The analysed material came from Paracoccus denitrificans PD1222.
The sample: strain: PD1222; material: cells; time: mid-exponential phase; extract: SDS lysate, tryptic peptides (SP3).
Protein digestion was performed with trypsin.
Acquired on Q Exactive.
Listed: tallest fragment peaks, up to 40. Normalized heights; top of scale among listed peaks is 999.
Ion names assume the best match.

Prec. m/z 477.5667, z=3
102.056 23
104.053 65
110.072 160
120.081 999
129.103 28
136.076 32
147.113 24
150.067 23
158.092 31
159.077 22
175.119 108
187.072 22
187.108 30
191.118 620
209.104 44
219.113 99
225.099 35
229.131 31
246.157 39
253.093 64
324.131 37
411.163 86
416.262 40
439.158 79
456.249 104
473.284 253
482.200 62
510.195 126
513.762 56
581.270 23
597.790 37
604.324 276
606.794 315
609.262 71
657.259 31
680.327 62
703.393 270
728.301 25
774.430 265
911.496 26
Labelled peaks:
m/z 120.081: imm F
m/z 191.118: a2
m/z 606.794: y12++
m/z 604.324: y6
m/z 703.393: y7
m/z 774.430: y8
m/z 473.284: y5
m/z 110.072: imm H
m/z 175.119: y1
m/z 456.249: y9++
m/z 219.113: b2
m/z 439.158: internal GEDH
m/z 104.053: imm M
m/z 253.093: internal DH
m/z 680.327: y13++
m/z 513.762: y10++
m/z 209.104: internal HA
m/z 416.262: y4
m/z 246.157: y2
m/z 597.790: y12-H2O++
m/z 324.131: internal DHA
m/z 225.099: internal DH-CO
m/z 657.259: b6
m/z 158.092: y1-NH3
m/z 229.131: y2-NH3
m/z 911.496: y9
m/z 728.301: b7
m/z 102.056: imm E
m/z 159.077: internal GE-CO
m/z 187.072: internal GE
ID: AFGEDHAVMGGLAR
How sure: very strong
PTMs: none
Calculated monoisotopic mass: 1429.6772 Da
Precursor mass error: +0.7 ppm
Bonds covered: 11 of 13
Protein: Acetyl-coenzyme A carboxylase carboxyl transferase subunit alpha (accA, A1B4I6)
Residues: 90-103
Taxon: Paracoccus denitrificans
Observed mass: 1429.678 Da